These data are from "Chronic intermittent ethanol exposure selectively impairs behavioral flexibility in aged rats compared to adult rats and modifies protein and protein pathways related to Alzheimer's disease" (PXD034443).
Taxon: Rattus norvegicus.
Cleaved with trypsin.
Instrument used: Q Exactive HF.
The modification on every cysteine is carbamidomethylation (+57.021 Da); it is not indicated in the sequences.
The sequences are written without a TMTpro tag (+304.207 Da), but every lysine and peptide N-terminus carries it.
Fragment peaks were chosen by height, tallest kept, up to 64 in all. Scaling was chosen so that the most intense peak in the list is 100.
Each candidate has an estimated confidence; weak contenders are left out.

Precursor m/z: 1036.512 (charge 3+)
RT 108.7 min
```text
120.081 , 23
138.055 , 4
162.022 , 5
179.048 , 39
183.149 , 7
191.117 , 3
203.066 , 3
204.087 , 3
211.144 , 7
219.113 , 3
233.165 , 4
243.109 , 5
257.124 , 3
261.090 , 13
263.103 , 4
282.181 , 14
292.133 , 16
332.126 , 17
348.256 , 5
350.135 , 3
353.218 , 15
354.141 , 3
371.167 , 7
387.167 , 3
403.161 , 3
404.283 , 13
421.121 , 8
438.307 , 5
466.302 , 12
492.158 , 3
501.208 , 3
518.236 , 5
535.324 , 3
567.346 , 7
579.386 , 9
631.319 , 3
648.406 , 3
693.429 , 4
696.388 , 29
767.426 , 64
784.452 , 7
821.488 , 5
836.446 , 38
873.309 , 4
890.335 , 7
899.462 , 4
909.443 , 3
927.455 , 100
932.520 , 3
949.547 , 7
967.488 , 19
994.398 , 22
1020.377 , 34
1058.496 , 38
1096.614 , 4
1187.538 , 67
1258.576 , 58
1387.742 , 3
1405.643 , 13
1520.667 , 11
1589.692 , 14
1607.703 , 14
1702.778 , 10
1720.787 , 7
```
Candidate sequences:
- VYEACMEAFDSLPLAALLNQQFLC - secure
Molecular formula: C133[13C]7H216N30[15N]2O41S3
Calculated mass: 3106.5138 Da
Backbone bonds with an ion: 14 of 23
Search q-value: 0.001
From protein: Serine/threonine-protein phosphatase 2B catalytic subunit beta isoform (Ppp3cb, P20651)
Protein's organism: Rattus norvegicus
Termini: one end was not made by the enzyme
Peak assignments:
| m/z | ion |
|---|---|
| 179.05 | y1 +C |
| 292.13 | y2 +L |
| 1387.74 | y12 |
| 404.28 | b1 +V |
| 567.35 | b2 +Y |
| 696.39 | b3 +E |
| 767.43 | b4 +A |
| 927.46 | b5 +C |
| 1058.50 | b6 +M |
| 1187.54 | b7 +E |
| 1258.58 | b8 +A |
| 1405.64 | b9 +F |
| 1520.67 | b10 +D |
| 1607.70 | b11 +S |
| 1720.79 | b12 +L |
| 909.44 | b5-H2O |
| 1589.69 | b11-H2O |
| 1702.78 | b12-H2O |
| 899.46 | a5 |
| 183.15 | LP-CO internal |
| 191.12 | AF-CO internal |
| 203.07 | DS internal |
| 211.14 | LP internal |
| 219.11 | AF internal |
| 243.11 | NQ internal |
| 257.12 | QQ internal |
| 261.09 | ME internal |
| 263.10 | FD internal |
| 282.18 | PLA internal |
| 332.13 | MEA internal |
| 350.14 | FDS internal |
| 353.22 | PLAA internal |
| 371.17 | NQQ internal |
| 421.12 | CME internal |
| 466.30 | PLAAL internal |
| 492.16 | EACM internal |
| 518.24 | NQQF internal |
| 579.39 | PLAALL internal |
| 120.08 | Imm-F |